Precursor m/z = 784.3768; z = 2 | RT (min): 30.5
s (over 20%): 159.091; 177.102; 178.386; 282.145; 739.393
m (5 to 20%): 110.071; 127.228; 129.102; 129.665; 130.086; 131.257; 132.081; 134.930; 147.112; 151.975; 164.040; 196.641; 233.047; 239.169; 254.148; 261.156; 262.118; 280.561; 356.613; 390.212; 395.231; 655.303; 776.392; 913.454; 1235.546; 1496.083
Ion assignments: y1 +K 147.112 | y3 +GW 390.212 | y7 776.392 | y8 +H 913.454 | b2 +[+57.0215]-FG 262.118 | b6 655.303 | b12 1235.546 | y1-H2O 129.102 | y1-NH3 130.086 | a1 177.102 | Imm-H 110.071 | Imm-W 159.091
Proposed peptides: {"[+57.0215]-FGQGAHHGLSEGWK": 0.35, "something else": 0.65}
Measured neutral mass: 1566.739 Da

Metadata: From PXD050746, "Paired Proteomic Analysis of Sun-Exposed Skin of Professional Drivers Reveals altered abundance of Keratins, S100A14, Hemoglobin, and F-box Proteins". Organism(s): Homo sapiens. Conditions of this sample: material: facial skin (microdermabrasion sample). Protease for the digest: trypsin. Instrument used: Orbitrap Fusion Lumos. Fragmentation used: HCD.